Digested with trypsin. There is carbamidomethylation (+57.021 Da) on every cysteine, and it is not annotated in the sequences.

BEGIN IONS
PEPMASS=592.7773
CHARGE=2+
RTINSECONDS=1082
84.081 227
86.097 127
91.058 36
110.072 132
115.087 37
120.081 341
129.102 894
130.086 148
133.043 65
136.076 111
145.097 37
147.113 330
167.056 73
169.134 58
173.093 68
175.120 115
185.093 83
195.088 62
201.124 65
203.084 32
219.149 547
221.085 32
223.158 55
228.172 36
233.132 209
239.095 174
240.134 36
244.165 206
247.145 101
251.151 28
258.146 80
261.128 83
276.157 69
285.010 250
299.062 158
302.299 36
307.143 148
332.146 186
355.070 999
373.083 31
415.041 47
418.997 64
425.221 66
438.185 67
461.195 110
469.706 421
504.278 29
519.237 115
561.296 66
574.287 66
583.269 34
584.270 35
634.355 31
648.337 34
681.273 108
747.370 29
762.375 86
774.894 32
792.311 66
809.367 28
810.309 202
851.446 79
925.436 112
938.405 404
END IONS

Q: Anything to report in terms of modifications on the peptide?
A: Nope.

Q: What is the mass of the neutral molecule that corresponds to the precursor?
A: First m/z − 1.00728, then × 2: 1183.540 Da.

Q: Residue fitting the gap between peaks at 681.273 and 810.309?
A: Delta = 129.036; match: glutamate (E) (residue mass 129.043).

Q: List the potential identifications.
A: FVKENEMCK - high, 99%

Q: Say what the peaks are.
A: {"84.081": "immonium K-NH3", "120.081": "immonium F", "129.102": "y1-H2O", "130.086": "y1-NH3", "133.043": "immonium C(cam)", "147.113": "y1", "219.149": "a2", "247.145": "b2", "307.143": "y2", "438.185": "y3", "461.195": "y7-NH3^2", "469.706": "y7^2", "504.278": "b4", "519.237": "y8^2", "584.270": "prec-NH3^2", "681.273": "y5", "747.370": "b6", "792.311": "y6-H2O", "810.309": "y6", "938.405": "y7"}

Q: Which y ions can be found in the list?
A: y1, y2, y3, y5, y6, y7 and y8.

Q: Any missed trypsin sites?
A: 1, on the C-terminal side of K3.

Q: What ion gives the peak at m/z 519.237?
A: mz=519.237; ion=y8^2; description=the last 8 residues (VKENEMCK), charge 2+

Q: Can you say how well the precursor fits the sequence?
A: Since the calculated m/z is 592.7756, the error works out to +2.9 ppm.